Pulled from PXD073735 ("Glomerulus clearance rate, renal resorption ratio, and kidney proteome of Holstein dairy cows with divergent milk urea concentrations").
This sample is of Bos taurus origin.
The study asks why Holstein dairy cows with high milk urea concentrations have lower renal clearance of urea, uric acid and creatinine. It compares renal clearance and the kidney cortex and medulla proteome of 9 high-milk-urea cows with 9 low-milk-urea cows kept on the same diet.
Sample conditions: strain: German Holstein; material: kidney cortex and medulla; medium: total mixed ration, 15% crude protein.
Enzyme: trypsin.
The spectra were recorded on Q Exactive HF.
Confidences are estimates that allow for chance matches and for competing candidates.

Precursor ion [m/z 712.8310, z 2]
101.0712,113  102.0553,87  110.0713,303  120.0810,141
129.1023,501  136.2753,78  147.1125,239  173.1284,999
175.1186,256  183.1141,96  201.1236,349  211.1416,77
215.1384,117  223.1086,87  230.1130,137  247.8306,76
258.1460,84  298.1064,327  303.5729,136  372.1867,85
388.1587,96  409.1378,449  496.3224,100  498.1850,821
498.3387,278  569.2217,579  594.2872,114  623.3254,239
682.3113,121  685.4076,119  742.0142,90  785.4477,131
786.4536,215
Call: TVGNIEELAAEC[Trioxidation]K
Confidence: highly likely
Modified residues: trioxidation on C12
Theoretical neutral mass: 1423.6501 Da
Share of listed intensity explained: 62%
Backbone bonds with an ion: 8 of 12
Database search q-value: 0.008
Taxon: Bos taurus
Precursor neutral mass: 1423.647 Da
Peak labels:
m/z 173.1284: a2
m/z 498.1850: y4
m/z 569.2217: y5
m/z 129.1023: y1-H2O
m/z 409.1378: y3-H2O
m/z 201.1236: b2
m/z 298.1064: y2
m/z 147.1125: y1
m/z 682.3113: y6
m/z 183.1141: b2-H2O
m/z 102.0553: E immonium
m/z 372.1867: b4
m/z 258.1460: b3